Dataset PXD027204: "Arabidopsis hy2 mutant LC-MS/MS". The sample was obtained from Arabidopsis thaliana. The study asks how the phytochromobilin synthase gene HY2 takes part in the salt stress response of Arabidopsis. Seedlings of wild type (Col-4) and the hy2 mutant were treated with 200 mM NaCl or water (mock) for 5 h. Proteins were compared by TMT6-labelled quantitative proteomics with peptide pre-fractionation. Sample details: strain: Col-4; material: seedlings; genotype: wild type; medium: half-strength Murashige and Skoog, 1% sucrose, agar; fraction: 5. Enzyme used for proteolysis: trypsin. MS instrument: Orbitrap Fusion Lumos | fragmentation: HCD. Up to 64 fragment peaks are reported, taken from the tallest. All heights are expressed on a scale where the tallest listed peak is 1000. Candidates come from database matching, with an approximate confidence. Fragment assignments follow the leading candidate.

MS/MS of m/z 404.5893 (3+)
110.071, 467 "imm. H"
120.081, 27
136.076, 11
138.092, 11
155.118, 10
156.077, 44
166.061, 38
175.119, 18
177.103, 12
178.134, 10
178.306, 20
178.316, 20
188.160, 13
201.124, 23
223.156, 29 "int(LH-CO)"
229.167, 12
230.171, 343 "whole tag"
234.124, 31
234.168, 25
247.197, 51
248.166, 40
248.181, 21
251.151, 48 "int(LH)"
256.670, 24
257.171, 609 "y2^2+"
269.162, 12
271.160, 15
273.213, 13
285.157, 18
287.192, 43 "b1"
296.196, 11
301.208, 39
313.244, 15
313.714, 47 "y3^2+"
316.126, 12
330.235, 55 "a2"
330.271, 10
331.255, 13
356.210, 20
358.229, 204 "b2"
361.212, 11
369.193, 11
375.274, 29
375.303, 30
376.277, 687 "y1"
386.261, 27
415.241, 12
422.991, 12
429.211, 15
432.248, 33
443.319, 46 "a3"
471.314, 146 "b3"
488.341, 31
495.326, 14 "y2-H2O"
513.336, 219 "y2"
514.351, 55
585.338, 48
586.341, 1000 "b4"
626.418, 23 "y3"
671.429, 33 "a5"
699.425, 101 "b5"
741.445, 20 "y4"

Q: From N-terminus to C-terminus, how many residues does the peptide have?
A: 7 residues in total.

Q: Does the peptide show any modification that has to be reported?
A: Yes, list a TMT 6/10/11-plex tag on the N-terminus and a TMT 6/10/11-plex tag on K7.

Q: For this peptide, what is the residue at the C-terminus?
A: K (lysine).

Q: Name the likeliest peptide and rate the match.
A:
  (tmt)-GALDLHK(tmt) | 0.99

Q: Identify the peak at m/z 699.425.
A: At m/z 699.425 the ion is b5, which denotes the first 5 residues (GALDL), charge 1+.

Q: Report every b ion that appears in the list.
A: b1, b2, b3, b4 and b5.

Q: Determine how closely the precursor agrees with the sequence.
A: That is an error of +1.7 ppm, since the calculated m/z is 404.5886.

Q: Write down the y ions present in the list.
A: y1, y2, y3 and y4.